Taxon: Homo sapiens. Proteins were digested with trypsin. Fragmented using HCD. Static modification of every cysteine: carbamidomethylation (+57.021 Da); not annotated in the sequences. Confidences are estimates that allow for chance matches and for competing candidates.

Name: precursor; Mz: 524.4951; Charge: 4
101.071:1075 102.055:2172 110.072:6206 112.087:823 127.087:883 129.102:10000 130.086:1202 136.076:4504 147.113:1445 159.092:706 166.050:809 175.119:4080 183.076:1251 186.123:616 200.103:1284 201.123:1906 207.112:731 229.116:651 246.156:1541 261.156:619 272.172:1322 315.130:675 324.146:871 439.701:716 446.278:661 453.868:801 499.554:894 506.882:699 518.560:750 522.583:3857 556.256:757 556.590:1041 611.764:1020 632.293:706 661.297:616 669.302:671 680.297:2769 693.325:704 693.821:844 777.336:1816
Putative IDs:
1. AQDIIGHHQSEDRETSDR selected as M+1 - 0.90
Modified residues: none
Elemental formula: C83H132N30O34
Calculated mass: 2092.9522 Da
Share of listed intensity explained: 45%
Bond coverage: 9 of 17
Protein: Zinc finger CCCH domain-containing protein 13 (ZC3H13, Q5T200)
Organism: Homo sapiens
Residues whose order the peaks leave open: A1-Q2, Q9-E11, D12-D17
Fragment matches: 101.071 Q immonium, 102.055 E immonium, 110.072 H immonium, 112.087 R-NH3 immonium, 175.119 y1, 183.076 b2-NH3, 200.103 b2, 315.130 b3, 439.701 y7++, 453.868 y11+++, 499.554 y12+++, 518.560 y13+++, 556.256 y14+++, 556.590 y14+++ isotope, 611.764 y10++, 632.293 y16+++, 680.297 y11++, 777.336 y13++